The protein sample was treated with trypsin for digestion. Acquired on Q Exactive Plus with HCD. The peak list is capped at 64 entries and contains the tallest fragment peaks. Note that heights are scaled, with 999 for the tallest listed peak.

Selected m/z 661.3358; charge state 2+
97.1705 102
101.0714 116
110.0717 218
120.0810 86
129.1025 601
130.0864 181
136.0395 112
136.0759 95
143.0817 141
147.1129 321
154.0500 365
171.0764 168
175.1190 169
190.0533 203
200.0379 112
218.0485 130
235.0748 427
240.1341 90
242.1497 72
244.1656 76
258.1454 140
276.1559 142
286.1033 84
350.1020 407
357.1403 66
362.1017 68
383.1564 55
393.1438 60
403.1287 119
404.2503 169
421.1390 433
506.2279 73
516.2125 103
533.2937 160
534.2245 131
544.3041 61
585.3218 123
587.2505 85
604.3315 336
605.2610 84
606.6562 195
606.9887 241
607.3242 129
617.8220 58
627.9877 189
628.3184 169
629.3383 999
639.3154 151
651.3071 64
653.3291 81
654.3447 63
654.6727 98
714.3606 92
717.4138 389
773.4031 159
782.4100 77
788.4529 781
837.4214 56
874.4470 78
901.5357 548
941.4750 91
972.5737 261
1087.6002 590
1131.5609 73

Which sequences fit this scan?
{"SM[Oxidation]DALALAEKEK": "99%"}

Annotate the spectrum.
629.3383 → precursor-CH4SO^2
788.4529 → y7
129.1025 → y1-H2O
1087.6002 → y10
901.5357 → y8
421.1390 → b4
235.0748 → b2
350.1020 → b3
717.4138 → y6
604.3315 → y5
147.1129 → y1
972.5737 → y9
130.0864 → y1-NH3
404.2503 → y3
171.0764 → b2-CH4SO
533.2937 → y4
276.1559 → y2
258.1454 → y2-H2O
534.2245 → b5
403.1287 → b4-H2O
516.2125 → b5-H2O
587.2505 → b6-H2O
605.2610 → b6
286.1033 → b3-CH4SO
506.2279 → a5
357.1403 → b4-CH4SO
654.3447 → b7-CH4SO
544.3041 → y10^2
393.1438 → a4
617.8220 → y11^2

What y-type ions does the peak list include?
y1, y2, y3, y4, y5, y6, y7, y8, y9, y10 and y11.

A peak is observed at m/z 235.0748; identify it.
m/z 235.0748 represents b2, namely the first 2 residues (SM), charge 1+.

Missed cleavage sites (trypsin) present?
1 (after K10).